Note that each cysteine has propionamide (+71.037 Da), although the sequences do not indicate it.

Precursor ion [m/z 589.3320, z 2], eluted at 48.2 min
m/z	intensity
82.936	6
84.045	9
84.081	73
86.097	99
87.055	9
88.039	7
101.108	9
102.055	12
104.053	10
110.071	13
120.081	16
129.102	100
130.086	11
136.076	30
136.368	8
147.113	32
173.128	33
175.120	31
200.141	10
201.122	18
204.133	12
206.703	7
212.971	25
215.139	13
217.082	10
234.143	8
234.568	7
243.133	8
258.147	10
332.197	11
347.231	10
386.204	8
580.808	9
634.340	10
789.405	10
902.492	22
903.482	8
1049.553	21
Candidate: KFLEQLSGAGK
Chance of being right: 0.99
PTMs: none
Formula: C53H88N14O16
Mass error: -0.7 ppm
Intensity explained: 64%
Cleavages seen: 7 of 10
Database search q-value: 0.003
Species: Bos taurus
Ion assignments: 84.045 (immonium E-H2O), 84.081 (immonium K-NH3), 86.097 (immonium L/I), 101.108 (a_1), 102.055 (immonium E), 120.081 (immonium F), 129.102 (y_1-H2O), 130.086 (y_1-NH3), 147.113 (y_1), 204.133 (y_2), 258.147 (y_3-NH3), 332.197 (y_4), 386.204 (y_8-H2O++), 580.808 (parent-NH3++), 789.405 (y_8), 902.492 (y_9), 903.482 (b_8), 1049.553 (y_10)

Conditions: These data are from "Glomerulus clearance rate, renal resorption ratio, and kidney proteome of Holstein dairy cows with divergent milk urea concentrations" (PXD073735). Sample: Bos taurus. Sample details: strain: German Holstein; material: kidney cortex and medulla; medium: total mixed ration, 15% crude protein. Enzyme: trypsin. Measured on Q Exactive HF.